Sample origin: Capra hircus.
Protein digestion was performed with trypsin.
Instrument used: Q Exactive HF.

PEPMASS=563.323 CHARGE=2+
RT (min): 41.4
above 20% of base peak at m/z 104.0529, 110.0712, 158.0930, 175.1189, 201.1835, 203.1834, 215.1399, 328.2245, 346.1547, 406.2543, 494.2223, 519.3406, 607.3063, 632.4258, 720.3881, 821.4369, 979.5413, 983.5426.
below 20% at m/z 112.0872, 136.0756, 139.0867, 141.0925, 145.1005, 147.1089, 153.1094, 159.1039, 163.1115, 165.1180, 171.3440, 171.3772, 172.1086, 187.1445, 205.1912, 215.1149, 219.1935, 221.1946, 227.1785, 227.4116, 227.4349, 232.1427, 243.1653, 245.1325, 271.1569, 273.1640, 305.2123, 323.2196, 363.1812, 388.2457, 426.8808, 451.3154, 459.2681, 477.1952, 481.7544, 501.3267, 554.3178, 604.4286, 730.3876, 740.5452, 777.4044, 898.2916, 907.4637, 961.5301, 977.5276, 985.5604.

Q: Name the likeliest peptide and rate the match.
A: (itraq8)-TILMMGR - 0.99

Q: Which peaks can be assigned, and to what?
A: M immonium (104.0529) | R-NH3 immonium (112.0872) | y1-NH3 (158.0930) | y1 (175.1189) | y2-NH3 (215.1149) | y2 (232.1427) | whole tag (305.2123) | y3-NH3 (346.1547) | y3 (363.1812) | b1 (406.2543) | y4-NH3 (477.1952) | y4 (494.2223) | b2-H2O (501.3267) | b2 (519.3406) | precursor-H2O++ (554.3178) | a3 (604.4286) | y5 (607.3063) | b3 (632.4258) | y6 (720.3881)

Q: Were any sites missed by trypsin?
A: None were missed.